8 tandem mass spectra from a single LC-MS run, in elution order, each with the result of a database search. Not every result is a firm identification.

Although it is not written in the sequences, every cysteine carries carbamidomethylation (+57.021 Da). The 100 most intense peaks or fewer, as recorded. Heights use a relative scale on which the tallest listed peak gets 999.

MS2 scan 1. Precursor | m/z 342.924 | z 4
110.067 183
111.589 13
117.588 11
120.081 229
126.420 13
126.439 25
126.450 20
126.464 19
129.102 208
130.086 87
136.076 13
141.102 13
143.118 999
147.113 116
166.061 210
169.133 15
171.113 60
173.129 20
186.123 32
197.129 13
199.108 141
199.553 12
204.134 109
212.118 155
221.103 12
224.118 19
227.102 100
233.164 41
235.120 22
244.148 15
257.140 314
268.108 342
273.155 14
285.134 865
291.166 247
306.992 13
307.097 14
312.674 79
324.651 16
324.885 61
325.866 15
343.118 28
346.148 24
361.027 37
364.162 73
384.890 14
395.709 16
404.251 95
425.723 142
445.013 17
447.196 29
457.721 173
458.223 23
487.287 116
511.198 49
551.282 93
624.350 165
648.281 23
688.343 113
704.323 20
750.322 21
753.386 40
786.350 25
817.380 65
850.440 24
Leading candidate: no peptide assigned

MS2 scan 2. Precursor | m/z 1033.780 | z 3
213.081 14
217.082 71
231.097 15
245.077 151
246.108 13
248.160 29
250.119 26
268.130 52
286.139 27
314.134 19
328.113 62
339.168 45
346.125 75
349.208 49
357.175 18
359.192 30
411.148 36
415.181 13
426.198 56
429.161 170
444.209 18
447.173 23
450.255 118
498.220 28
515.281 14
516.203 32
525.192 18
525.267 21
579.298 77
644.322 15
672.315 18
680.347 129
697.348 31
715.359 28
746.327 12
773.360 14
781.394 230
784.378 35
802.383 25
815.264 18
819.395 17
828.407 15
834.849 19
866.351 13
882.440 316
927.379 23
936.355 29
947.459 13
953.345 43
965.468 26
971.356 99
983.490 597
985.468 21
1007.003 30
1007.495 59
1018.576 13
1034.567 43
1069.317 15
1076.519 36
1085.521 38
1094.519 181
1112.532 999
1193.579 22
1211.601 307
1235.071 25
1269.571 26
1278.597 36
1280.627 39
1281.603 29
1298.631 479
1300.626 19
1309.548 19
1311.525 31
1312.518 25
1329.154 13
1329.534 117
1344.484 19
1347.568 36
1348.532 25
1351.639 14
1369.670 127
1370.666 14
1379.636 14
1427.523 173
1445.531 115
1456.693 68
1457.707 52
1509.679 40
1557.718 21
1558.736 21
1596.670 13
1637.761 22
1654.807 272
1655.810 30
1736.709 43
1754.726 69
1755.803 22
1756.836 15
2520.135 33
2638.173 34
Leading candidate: no reliable match

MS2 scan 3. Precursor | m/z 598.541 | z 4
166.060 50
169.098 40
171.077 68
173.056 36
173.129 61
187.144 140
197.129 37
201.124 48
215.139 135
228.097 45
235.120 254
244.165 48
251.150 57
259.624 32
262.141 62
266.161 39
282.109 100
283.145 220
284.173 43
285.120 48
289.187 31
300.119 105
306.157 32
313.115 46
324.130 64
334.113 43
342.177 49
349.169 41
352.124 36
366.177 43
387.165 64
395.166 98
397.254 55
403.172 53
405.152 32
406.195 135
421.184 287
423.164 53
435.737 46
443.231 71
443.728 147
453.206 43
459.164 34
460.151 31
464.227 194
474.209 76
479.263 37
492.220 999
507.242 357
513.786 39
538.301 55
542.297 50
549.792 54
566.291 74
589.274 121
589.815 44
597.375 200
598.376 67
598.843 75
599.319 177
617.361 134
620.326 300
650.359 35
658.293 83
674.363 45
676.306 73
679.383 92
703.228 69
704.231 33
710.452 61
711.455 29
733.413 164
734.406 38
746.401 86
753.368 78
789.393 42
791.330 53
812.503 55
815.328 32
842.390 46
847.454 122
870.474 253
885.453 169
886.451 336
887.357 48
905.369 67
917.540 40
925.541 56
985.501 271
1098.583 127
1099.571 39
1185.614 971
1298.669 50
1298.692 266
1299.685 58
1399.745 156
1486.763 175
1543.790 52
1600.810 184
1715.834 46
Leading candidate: unidentified

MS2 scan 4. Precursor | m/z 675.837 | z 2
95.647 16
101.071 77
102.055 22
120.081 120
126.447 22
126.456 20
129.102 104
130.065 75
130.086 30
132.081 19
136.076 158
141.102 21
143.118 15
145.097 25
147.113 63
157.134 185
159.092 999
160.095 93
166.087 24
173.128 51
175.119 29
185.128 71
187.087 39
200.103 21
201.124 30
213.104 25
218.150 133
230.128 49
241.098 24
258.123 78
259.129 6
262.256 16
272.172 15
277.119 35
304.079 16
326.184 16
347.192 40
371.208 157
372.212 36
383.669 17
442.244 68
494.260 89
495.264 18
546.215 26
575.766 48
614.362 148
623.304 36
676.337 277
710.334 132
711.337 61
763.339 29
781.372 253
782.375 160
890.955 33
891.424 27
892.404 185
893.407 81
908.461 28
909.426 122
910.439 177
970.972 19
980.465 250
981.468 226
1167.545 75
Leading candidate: none found

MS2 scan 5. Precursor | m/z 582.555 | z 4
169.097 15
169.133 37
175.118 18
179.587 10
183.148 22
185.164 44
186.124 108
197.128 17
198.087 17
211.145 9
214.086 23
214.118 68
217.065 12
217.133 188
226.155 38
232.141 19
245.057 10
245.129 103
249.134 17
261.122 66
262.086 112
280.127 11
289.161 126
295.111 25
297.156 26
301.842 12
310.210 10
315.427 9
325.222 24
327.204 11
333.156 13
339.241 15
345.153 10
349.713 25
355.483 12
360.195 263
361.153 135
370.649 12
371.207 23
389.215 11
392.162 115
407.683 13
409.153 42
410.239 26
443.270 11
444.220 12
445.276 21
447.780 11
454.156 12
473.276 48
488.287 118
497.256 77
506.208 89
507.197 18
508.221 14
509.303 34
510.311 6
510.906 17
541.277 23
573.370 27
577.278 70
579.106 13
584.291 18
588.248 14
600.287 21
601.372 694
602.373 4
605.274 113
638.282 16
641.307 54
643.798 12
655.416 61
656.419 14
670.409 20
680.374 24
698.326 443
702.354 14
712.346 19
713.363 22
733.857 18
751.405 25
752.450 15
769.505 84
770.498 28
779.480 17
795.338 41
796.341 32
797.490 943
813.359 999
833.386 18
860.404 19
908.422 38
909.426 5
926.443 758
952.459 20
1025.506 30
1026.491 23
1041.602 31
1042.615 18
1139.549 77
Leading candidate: no reliable match

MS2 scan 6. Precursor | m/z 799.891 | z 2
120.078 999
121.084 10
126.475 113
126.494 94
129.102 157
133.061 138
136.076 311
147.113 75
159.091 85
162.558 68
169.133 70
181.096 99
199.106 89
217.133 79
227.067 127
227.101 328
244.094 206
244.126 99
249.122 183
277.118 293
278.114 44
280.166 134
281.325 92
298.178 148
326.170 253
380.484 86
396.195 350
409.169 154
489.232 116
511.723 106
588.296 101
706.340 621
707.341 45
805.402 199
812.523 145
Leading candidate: no reliable match

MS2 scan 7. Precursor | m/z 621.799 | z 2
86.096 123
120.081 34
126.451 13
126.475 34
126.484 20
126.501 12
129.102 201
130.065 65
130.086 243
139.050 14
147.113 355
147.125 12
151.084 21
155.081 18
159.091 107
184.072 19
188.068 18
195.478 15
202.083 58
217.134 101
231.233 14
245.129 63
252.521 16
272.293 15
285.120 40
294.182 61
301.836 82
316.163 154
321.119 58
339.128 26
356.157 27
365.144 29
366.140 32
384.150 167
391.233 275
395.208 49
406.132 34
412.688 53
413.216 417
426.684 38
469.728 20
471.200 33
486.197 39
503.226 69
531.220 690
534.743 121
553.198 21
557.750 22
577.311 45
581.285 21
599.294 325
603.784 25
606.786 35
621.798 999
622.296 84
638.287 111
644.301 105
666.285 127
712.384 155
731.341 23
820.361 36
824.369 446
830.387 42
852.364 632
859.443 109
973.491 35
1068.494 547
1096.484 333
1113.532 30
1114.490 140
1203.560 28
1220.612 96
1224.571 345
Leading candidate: unknown

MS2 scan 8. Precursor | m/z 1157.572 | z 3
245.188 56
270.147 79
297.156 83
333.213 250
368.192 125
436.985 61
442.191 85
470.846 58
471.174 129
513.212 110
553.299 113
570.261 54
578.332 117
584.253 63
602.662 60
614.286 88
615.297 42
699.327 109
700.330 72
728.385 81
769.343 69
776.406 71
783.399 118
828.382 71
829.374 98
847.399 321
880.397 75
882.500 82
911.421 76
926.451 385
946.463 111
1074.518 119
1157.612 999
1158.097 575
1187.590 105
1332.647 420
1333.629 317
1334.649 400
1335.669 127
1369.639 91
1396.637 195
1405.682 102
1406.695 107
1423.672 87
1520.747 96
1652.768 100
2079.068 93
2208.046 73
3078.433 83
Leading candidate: VLEHVFSNPDEELAATAQNAFLQVFM[Oxidation]GYSVK [90%]
Ions assigned: y3+ at 333.213; y5+ at 553.299; y7+ at 847.399; y8+ at 946.463; y9+ at 1074.518; y10+ at 1187.590; b5+ at 578.332; b12+ at 1396.637; y7-CH4SO+ at 783.399; y7-H2O+ at 829.374; internal-PDEE at 471.174; internal-PDEEL at 584.253

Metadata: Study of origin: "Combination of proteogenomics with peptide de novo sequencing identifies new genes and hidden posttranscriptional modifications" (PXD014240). Species sampled: Sordaria macrospora. Recorded for this sample: strain: R19027 (wild type); genotype: wild type; genome: PRJNA391581; material: mycelium; time: 7 days; medium: BMM liquid medium; method: trypsin digestion, pH 8. Digestion enzyme: trypsin.